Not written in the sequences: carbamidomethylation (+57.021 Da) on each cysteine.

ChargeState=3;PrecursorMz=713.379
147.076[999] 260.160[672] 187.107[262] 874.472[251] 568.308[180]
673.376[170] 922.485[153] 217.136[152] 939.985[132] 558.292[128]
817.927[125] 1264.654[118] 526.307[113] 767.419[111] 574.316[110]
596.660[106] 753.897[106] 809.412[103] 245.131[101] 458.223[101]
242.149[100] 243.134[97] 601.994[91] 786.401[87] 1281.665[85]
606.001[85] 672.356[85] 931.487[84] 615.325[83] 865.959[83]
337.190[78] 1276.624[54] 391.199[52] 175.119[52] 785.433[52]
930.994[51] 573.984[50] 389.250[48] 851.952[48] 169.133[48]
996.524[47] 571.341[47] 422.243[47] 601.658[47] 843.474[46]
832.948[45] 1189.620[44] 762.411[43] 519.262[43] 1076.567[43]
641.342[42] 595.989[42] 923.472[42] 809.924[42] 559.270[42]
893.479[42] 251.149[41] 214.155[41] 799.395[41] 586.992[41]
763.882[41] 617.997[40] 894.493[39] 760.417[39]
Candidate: DVKDTILHDNLK[GG]QLMLQ, 99%
Modifications: a diglycine remnant of ubiquitin on K12 | Molecular formula: C92H156N26O30S | Calculated mass: 2137.1201 Da | Intensity explained: 64% | Bond coverage: 12 of 16 | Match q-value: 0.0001 | Source protein: Guanine nucleotide-binding protein subunit alpha-13 (Gna13, P27601) | Protein positions: 361-377 | Species: Mus musculus | Observed mass: 2137.115 Da | Order taken from the database: D1-D4, N10-L11
Annotation: [(147.076, "y1"), (187.107, "a2"), (217.136, "int(LM-28)"), (242.149, "y2-18"), (243.134, "y2-17"), (245.131, "int(LM)"), (251.149, "int(LH)"), (260.160, "y2"), (391.199, "y3"), (458.223, "b4"), (519.262, "b9^2+"), (559.270, "b5"), (615.325, "y5-17"), (672.356, "b6"), (753.897, "b12^2+"), (767.419, "b7-18"), (785.433, "b7"), (809.412, "b13-17^2+"), (817.927, "b13^2+"), (865.959, "b14-17^2+"), (874.472, "y6"), (922.485, "b8"), (930.994, "b15-18^2+"), (931.487, "b15-17^2+"), (939.985, "b15^2+"), (996.524, "b16^2+"), (1264.654, "b11")]

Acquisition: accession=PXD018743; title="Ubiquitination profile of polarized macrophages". The origin of the sample is Mus musculus. Recorded for this sample: material: macrophages; treatment: lipopolysaccharide; extract: K-ε-GG ubiquitin remnant peptide enrichment. Protease: trypsin. Peptides were fragmented with HCD and the spectra were recorded on Q Exactive.